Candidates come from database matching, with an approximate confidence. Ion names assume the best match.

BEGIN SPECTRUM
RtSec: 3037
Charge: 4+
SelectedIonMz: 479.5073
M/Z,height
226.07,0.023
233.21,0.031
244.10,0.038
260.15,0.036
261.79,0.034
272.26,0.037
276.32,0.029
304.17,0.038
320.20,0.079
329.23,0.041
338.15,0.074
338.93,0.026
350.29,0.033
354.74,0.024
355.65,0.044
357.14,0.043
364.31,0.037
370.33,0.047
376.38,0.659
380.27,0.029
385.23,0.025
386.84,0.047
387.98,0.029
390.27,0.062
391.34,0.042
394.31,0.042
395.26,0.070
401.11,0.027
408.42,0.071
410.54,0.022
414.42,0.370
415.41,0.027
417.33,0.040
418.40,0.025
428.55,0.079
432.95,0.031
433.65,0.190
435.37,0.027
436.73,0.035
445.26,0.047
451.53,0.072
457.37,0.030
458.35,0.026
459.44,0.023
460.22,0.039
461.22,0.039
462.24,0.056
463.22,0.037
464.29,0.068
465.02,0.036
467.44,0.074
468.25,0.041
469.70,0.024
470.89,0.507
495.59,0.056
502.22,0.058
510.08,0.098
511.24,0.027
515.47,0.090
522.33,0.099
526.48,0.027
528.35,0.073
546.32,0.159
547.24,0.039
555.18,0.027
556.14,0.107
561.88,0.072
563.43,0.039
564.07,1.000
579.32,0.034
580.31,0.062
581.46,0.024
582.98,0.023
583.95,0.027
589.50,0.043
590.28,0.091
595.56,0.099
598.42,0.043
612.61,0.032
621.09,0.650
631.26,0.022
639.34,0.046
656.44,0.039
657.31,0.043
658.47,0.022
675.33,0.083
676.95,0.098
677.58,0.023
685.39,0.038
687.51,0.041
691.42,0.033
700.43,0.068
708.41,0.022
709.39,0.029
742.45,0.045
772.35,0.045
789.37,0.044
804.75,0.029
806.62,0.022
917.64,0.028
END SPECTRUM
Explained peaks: {"233.21": "b2", "304.17": "b3", "376.38": "y9+++", "390.27": "y3", "414.42": "y10+++", "515.47": "y8++", "546.32": "b5", "547.24": "b5 13C", "564.07": "y9++", "595.56": "y15+++", "621.09": "y10++", "675.33": "b6", "789.37": "b7"}
Potential peptides:
- MTAELENPYILLHDKK, very high
Modified residues: none
Chemical formula: C86H139N21O26S
Calculated mass: 1913.9921 Da
Precursor mass error: +4.2 ppm
Cleavages seen: 8 of 15
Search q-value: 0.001
Protein: Chaperonin GroEL (groEL, A0A1E7YW66)
Residues: 211-226
Measured neutral mass: 1914.000 Da
Residues whose order the peaks leave open: E4-L5, Y9-H13, D14-K16

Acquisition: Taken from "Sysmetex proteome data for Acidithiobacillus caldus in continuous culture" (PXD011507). The sample analysed here came from Acidithiobacillus caldus. Sample details: strain: DSM 8584; genome: GCF_000175575.2; setting: axenic continuous culture, 38 °C; medium: Mackintosh basal salt medium with 5 mM potassium tetrathionate, pH 2.0. The peptides result from digestion with trypsin. MS2 spectra: CID, acquired on LTQ Orbitrap Elite. The fragment scans are low resolution (about ±0.5 m/z).